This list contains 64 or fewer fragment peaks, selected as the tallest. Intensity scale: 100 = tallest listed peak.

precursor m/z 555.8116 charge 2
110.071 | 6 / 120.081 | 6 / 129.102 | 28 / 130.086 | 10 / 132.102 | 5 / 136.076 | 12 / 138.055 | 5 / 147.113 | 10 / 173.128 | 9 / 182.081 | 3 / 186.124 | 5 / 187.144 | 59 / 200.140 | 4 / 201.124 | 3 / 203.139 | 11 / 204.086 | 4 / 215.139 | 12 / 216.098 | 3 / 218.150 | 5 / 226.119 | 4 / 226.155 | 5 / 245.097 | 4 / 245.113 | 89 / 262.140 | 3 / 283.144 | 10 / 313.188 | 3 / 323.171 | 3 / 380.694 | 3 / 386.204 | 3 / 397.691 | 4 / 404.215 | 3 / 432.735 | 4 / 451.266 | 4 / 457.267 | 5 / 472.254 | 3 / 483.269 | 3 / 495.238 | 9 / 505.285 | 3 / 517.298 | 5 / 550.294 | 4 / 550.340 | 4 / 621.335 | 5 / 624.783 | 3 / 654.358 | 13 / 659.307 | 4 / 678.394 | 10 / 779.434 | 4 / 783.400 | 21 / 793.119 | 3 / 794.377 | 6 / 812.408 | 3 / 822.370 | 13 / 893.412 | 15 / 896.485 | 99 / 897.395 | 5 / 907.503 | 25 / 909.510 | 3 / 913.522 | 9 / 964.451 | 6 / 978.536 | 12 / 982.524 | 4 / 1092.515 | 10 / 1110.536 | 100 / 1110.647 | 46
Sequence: TIIEHLQEK
Estimated confidence: confident, 99%
Calculated mass: 1109.6081 Da
Cleavages seen: 7 of 8
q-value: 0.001
From protein: NFX1-type zinc finger-containing protein 1 (ZNFX1, Q9P2E3)
Protein positions: 300-308
Residues the ladder does not order: Q7-E8
Assigned peaks: 110.07: imm H, 129.10: y1-H2O, 130.09: y1-NH3, 147.11: y1, 187.14: a2, 215.14: b2, 386.20: y3-H2O, 404.22: y3, 457.27: b4, 505.29: y8²⁺, 517.30: y4, 654.36: y5, 783.40: y6, 896.49: y7

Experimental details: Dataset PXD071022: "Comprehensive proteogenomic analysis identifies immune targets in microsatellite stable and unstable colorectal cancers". Species of origin: Homo sapiens. Data were acquired on peptides that had not been treated with a protease. Measured on Orbitrap Ascend.